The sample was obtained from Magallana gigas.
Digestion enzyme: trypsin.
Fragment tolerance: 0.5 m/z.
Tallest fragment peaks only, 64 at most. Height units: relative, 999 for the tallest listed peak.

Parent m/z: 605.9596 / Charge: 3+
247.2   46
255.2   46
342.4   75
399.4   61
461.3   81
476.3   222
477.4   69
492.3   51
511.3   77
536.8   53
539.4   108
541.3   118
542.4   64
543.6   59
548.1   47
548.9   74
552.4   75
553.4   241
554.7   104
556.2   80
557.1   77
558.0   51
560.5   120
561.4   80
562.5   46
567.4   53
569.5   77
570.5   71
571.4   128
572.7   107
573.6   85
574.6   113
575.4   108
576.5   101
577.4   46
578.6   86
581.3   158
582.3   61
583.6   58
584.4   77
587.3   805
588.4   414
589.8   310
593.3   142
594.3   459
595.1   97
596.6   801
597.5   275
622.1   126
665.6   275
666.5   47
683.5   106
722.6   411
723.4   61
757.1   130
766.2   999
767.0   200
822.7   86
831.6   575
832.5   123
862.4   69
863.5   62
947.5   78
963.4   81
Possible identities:
#1 GPMSNSTGGTENPSVRPK	99%
Chemical formula: C73H122N24O28S
Theoretical neutral mass: 1814.8581 Da
Intensity explained: 36%
Bonds covered: 8 of 17
Peak identities: 554.7 y16+++, 556.2 b6-H2O, 567.4 b12++, 571.4 y11++, 587.3 y17+++, 622.1 y12++, 665.6 y13++, 683.5 y6, 722.6 y14++, 766.2 y15++, 831.6 y16++